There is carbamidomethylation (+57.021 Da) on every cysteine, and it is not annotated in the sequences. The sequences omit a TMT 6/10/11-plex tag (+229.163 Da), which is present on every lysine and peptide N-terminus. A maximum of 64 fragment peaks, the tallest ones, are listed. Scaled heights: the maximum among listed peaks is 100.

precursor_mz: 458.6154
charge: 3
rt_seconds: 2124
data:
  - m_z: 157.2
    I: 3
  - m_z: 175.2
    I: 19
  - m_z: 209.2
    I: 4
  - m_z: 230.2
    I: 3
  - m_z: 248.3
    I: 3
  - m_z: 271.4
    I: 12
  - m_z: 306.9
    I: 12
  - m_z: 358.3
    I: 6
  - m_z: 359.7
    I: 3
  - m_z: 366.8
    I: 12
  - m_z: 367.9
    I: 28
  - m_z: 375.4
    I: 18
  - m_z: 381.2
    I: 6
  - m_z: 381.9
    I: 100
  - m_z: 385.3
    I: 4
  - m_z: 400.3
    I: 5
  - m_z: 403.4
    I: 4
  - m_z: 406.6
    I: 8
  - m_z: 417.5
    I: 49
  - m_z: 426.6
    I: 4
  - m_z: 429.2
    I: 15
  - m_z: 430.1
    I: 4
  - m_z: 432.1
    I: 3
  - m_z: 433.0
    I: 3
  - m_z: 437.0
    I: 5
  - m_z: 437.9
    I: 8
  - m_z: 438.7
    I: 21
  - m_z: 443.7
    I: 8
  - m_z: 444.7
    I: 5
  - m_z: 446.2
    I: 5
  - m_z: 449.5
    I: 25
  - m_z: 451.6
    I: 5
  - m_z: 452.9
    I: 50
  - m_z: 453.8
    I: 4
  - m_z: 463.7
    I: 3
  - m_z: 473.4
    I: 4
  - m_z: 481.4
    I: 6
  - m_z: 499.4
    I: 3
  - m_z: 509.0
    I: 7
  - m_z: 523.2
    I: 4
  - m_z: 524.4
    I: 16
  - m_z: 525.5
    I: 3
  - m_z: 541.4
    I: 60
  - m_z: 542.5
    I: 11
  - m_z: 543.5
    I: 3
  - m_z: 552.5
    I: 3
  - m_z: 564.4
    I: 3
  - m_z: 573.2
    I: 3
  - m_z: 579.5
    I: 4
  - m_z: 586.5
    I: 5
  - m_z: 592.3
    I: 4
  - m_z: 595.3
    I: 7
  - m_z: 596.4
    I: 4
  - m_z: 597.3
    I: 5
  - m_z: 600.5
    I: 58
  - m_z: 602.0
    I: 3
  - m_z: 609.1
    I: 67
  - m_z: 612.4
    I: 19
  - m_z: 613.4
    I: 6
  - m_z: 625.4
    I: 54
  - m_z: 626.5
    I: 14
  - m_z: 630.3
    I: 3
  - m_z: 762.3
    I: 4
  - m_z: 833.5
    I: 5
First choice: QAPVHAPIRR (very strong, 99%)
Modifications: only the fixed ones; Formula: C58[13C]4H105N20[15N]O14; Precursor error: -0.8 ppm; Bonds covered: 6 of 9
Assignments: 175.2 y1+; 271.4 y4++; 306.9 y5++; 358.3 b1+; 375.4 y6++; 381.9 b5++; 417.5 b6++; 429.2 b2+; 430.1 b2+ M+1; 452.9 precursor-H2O+++; 473.4 y8++; 509.0 y9++; 524.4 y4-NH3+; 525.5 y4-NH3+ M+1; 541.4 y4+; 542.5 y4+ M+1; 600.5 b9++; 612.4 y5+; 613.4 y5+ M+1; 625.4 b4+; 626.5 b4+ M+1; 762.3 b5+; 833.5 b6+

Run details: The analysed material came from Paratrimastix pyriformis. Experimental condition: material: cells; tmt channels: differential centrifugation subcellular fractions (LOPIT). The sample was digested using trypsin. Instrument and fragmentation method: Orbitrap Fusion, CID. Expect fragment mass errors of up to 0.5 m/z.